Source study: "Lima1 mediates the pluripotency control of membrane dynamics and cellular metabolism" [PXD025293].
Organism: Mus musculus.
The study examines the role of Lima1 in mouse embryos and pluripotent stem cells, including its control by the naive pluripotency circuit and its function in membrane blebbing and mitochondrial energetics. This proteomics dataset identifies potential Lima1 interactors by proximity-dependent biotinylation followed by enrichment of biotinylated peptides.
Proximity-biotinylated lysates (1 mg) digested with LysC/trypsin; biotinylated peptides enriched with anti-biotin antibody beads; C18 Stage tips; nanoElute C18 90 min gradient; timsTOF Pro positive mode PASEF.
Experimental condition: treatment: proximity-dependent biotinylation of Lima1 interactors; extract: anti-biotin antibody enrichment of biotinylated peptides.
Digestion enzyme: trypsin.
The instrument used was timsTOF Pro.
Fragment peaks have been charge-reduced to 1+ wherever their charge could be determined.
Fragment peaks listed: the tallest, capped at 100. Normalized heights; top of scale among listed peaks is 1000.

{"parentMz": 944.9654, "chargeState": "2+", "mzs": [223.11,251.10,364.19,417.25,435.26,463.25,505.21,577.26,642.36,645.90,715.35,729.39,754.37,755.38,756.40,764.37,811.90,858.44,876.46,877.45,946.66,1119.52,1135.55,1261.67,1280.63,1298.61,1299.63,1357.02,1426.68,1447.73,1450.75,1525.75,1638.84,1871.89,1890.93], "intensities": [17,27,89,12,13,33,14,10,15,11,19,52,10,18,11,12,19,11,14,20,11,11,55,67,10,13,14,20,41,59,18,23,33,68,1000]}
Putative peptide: SYLVQYMQFSGSLHTK, probability 0.99
Modified residues: none; Theoretical neutral mass: 1887.9189 Da; Mass error: -1.4 ppm; Share of listed intensity explained: 25%; Bond coverage: 8 of 15; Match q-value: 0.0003; Source protein: Regulator of nonsense transcripts 1 (Upf1, Q9EPU0); Protein positions: 807-822; Protein's organism: Mus musculus
Interpreted peaks: 223.11 a2, 251.10 b2, 364.19 b3, 435.26 a4, 463.25 b4, 642.36 y6, 729.39 y7, 754.37 b6, 858.44 y8-H2O, 876.46 y8, 1135.55 y10, 1280.63 y11-H2O, 1298.61 y11, 1299.63 y11 isotope, 1426.68 y12, 1525.75 y13, 1638.84 y14